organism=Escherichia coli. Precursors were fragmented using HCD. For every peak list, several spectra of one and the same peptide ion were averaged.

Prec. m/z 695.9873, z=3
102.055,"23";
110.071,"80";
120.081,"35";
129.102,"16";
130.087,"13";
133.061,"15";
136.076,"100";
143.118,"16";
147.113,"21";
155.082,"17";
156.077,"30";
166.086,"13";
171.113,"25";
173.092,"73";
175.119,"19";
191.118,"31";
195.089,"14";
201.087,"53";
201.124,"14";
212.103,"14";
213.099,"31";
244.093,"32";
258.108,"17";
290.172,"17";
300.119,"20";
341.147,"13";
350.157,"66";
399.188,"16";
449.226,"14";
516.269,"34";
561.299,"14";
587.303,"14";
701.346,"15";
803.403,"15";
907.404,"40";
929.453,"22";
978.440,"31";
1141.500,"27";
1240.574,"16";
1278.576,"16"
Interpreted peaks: imm Y (136.076) | imm H (110.071) | a2 (173.092) | y3 (350.157) | b2 (201.087) | y9 (907.404) | int DQ (244.093) | y2 (213.099) | y10 (978.440) | y1 (156.077) | y11 (1141.500) | imm E (102.055) | b3 (258.108) | y12 (1240.574) | y4 (449.226) | int TV (201.124) | y2-H2O (195.089) | b4-H2O (341.147)
Candidates, best first:
- AEGTAN[+0.9840]TTVVYAGGDQTVHGH (near certain, 99%)
Modified residues: deamidation on N6
Monoisotopic mass: 2084.9399 Da
Share of listed intensity explained: 62%
Source protein: Antigen 43 (flu, P39180)
Location: 226-246
Species: Escherichia coli
Stretches of unproven order: A1-E2, T4-V9, G13-T17